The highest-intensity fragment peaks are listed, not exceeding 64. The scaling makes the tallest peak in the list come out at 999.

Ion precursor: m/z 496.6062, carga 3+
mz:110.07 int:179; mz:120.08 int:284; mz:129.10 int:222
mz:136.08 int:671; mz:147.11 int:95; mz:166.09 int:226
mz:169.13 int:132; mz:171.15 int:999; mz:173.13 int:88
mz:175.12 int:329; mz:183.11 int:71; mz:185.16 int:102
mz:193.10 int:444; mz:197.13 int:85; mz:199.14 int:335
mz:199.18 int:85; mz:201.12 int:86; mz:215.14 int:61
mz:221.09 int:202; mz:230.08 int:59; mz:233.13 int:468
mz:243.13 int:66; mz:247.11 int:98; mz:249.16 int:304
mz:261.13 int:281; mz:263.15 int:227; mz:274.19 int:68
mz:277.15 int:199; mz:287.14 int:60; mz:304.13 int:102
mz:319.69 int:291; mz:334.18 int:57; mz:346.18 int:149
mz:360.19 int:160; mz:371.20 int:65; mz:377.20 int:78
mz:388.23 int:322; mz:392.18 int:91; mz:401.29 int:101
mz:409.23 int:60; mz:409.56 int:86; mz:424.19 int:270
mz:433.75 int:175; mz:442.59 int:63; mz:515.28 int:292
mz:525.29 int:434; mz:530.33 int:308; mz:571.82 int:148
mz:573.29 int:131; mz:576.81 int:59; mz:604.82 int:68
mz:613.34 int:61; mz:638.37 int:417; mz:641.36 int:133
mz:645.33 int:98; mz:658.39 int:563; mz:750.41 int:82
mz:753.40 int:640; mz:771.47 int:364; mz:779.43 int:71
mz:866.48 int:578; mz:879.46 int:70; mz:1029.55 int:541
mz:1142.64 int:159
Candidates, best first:
1) VVM[+15.9949]LYLDIHNVR, 0.99
Modifications: oxidation on M3
Theoretical neutral mass: 1486.7966 Da
Precursor mass error: +0.1 ppm
Share of listed intensity explained: 64%
Bonds covered: 10 of 11
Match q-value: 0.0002
Observed mass: 1486.797 Da
Order not fixed by the main ion series: none
Peaks accounted for:
a2	171.15
imm Y	136.08
y6	753.40
y7	866.48
y8	1029.55
internal M[+15.9949]L-CO	233.13
y4	525.29
y5	638.37
b2	199.14
y1	175.12
y3	388.23
internal LY-CO	249.16
y8++	515.28
y5++	319.69
internal M[+15.9949]L	261.13
internal M[+15.9949]LY	424.19
y4++	263.15
internal LY	277.15
imm H	110.07
y7++	433.75
y9	1142.64
b3	346.18
y9++	571.82
y10++	645.33
internal VM[+15.9949]	247.11
internal YLD	392.18
y6++	377.20
y2	274.19
y10-CH4SO++	613.34

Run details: The analysed material came from Pocillopora acuta. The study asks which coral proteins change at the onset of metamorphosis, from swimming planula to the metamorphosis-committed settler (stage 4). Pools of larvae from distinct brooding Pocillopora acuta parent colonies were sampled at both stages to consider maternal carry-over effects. Sample conditions: material: whole larvae (pool of 10); time: planula larva. Digested with trypsin. The mass spectrometer used was Q Exactive HF, with HCD as the fragmentation method.